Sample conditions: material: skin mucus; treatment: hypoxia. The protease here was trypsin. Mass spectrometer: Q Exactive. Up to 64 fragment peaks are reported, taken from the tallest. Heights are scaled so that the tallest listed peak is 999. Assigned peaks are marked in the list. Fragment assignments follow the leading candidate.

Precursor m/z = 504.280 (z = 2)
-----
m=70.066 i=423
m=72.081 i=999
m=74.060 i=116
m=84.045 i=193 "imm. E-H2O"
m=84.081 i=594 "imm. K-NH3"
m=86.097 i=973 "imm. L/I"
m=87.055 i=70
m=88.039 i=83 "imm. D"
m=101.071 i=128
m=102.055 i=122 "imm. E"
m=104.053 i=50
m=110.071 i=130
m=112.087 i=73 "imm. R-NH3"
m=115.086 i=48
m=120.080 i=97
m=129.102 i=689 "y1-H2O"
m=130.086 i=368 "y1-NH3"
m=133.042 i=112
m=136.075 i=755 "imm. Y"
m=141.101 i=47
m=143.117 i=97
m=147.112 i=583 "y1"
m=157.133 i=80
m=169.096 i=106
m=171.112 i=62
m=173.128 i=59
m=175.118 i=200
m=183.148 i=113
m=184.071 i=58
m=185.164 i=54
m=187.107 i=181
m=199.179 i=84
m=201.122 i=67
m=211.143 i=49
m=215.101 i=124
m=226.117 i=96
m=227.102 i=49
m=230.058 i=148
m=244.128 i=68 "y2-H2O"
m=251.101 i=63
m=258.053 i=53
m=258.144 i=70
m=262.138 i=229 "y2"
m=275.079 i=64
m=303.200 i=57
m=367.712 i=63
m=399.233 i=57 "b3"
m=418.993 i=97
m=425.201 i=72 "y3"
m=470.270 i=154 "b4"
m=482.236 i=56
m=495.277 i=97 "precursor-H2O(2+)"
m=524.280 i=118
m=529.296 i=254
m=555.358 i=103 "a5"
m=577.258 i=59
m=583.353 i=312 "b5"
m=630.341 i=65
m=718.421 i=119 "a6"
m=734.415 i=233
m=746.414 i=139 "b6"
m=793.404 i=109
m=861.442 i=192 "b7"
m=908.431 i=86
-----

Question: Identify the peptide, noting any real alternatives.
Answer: RLEALYDK (99%)

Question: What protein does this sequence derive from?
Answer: Protein transport protein Sec31A (SEC31A, A0A671WPR0), residues 1392 to 1399.

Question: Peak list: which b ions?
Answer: b3, b4, b5, b6 and b7.